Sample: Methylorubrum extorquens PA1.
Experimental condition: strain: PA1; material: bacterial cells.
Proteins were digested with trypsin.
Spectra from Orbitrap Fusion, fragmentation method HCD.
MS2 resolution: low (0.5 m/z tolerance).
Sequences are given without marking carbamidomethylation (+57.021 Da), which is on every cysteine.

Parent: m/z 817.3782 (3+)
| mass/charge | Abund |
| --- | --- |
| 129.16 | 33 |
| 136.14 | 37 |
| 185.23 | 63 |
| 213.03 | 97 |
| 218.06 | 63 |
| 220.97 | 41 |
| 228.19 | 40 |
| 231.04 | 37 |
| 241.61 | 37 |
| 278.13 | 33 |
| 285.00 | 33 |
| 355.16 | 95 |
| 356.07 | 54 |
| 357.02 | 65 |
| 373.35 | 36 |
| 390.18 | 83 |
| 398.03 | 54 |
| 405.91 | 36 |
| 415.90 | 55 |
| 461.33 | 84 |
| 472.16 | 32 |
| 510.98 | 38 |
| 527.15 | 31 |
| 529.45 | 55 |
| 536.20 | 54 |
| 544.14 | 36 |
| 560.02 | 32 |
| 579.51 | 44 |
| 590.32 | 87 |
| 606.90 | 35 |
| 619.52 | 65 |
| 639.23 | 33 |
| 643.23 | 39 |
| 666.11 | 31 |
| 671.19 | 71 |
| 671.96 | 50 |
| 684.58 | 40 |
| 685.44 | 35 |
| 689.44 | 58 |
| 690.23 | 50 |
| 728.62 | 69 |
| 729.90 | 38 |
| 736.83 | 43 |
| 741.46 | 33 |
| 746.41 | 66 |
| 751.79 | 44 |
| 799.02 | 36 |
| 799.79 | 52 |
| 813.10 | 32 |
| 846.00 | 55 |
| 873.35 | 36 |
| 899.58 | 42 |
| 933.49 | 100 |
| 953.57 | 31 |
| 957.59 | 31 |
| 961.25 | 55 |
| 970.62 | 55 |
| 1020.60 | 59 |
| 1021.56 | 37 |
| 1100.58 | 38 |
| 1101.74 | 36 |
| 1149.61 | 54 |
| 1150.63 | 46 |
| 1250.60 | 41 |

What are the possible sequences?
1. LVGQSAQSGAATETESDEVEAGDAK, near certain

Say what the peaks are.
y_4 = 390.18 | y_5 +A = 461.33 | y_6 +E = 590.32 | y_7 +V = 689.44 | y_9 +DE = 933.49 | y_10 +S = 1020.60 | y_11 +E = 1149.61 | y_12 +T = 1250.60 | b_10 = 899.58 | b_11 +A = 970.62 | b_12++ +T = 536.20 | y_1-H2O = 129.16 | a_2 = 185.23 | y_10 isotope = 1021.56 | y_11 isotope = 1150.63

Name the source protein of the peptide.
Chemotaxis protein CheA (KEC54_08825, A0AAX3WJD4), residues 619 to 643 (other genes whose proteins hold it: 1).

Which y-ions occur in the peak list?
y4, y5, y6, y7, y9, y10, y11 and y12.